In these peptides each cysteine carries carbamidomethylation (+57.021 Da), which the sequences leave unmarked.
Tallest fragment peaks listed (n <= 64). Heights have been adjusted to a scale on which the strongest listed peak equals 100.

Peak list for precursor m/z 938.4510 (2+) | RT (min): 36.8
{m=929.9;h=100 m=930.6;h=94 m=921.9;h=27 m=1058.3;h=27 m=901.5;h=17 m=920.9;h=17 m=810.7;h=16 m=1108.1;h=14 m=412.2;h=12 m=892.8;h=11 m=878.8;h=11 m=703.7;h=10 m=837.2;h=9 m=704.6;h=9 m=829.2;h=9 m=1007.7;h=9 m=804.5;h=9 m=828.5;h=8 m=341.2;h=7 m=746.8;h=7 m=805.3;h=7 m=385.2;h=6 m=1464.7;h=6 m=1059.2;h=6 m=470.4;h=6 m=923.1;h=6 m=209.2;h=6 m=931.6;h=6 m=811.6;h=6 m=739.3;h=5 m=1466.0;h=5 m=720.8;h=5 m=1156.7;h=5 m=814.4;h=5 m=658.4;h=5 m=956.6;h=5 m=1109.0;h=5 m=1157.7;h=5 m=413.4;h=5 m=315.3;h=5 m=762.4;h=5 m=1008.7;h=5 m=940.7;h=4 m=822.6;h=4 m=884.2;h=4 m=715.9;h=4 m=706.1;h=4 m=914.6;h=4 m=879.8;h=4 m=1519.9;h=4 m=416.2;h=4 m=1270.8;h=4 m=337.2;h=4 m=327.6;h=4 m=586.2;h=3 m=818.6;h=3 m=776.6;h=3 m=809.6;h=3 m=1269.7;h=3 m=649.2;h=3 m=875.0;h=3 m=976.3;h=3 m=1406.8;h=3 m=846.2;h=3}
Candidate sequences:
1. QLLDHLEASRDADAHQG (high)
PTMs: none | Monoisotopic mass: 1874.8871 Da | Precursor error: +0.2 ppm | Share of listed intensity explained: 30% | Bonds covered: 8 of 16 | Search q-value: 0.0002 | Observed mass: 1874.887 Da | Order not shown by the fragments: Q1-D4, E7-A8, R10-D13, Q16-G17
Ions assigned: {"y3": 341.2, "y4": 412.2, "y9": 956.6, "y11": 1156.7, "y12": 1269.7, "y13": 1406.8, "b4": 470.4, "b9": 1007.7, "b13": 1464.7, "b15²⁺": 837.2, "b3-H2O": 337.2, "b6-NH3 or y13²⁺": 703.7, "precursor-H2O²⁺": 929.9, "b9 iso1": 1008.7}

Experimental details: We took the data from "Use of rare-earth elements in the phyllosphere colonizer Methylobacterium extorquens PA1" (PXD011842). Origin (species): Methylorubrum extorquens PA1. Experimental condition: strain: PA1; material: bacterial cells. Proteolysis was carried out with trypsin. Note that the data were acquired on Orbitrap Fusion with HCD fragmentation. MS2 resolution: low (0.5 m/z tolerance).